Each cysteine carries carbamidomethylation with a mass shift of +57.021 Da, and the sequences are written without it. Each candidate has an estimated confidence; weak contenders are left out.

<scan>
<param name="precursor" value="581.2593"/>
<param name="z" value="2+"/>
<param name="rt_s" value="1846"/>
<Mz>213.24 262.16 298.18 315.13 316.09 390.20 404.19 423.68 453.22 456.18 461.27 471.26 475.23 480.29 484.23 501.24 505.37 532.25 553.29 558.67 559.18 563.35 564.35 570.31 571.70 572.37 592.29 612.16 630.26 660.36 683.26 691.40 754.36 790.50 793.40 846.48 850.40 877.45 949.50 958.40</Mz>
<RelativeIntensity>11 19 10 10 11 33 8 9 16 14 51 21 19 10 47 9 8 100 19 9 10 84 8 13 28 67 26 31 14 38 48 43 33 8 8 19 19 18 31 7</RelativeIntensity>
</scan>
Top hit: EGEWQAAQDK
Match probability: 99%
PTMs: none
Theoretical neutral mass: 1160.5098 Da
Intensity explained: 51%
Protein: peptidylprolyl isomerase (AB1Y20_017567, A0AB34JN01)
Position in protein: 169-178
Stretches of unproven order: E1-E3, D9-K10
Matched peaks: 262.16 (y2), 298.18 (b3-H2O), 316.09 (b3), 390.20 (y3), 423.68 (y7^2), 461.27 (y4), 484.23 (b4-H2O), 532.25 (y5), 572.37 (parent-H2O^2), 630.26 (b5), 660.36 (y6), 683.26 (b6-H2O), 754.36 (b7-H2O), 846.48 (y7), 958.40 (y8-NH3)

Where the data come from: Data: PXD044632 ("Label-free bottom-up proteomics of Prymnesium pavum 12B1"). The material is from Prymnesium parvum. The sample: strain: 12B1; material: lyophilized cell pellet; extract: tryptic peptides (urea/SDS lysate). Proteins were proteolysed with trypsin. Run on Orbitrap Fusion, fragmented with CID. Fragment m/z values are accurate only to about 0.5.